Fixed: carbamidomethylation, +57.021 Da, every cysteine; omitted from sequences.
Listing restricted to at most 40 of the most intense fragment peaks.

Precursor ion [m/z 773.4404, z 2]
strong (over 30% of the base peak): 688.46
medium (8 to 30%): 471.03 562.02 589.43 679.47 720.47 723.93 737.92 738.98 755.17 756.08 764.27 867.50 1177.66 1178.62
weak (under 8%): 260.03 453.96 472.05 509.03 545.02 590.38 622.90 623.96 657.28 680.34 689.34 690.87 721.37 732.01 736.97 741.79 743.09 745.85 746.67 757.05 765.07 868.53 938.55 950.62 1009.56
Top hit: VAPTPAAAPVAAASPVR, probability 90%
Mass error: -0.8 ppm; Bond coverage: 6 of 16; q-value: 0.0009; Neutral mass: 1544.866 Da; Residues whose order the peaks leave open: P3-T4, P5-A6, P9-R17
Peak identities: y13++ at 589.43, b8+ at 679.47, b8+ M+1 at 680.34, y15++ at 688.46, y16++ at 723.93, precursor-H2O++ at 764.27, y9+ at 867.50, y9+ M+1 at 868.53, y10+ at 938.55, y11+ at 1009.56, y13+ at 1177.66, y13+ M+1 at 1178.62

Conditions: Digestion was done with trypsin. Tandem mass spectra were obtained by CID. Low-resolution MS/MS; allow 0.5 m/z on fragment masses.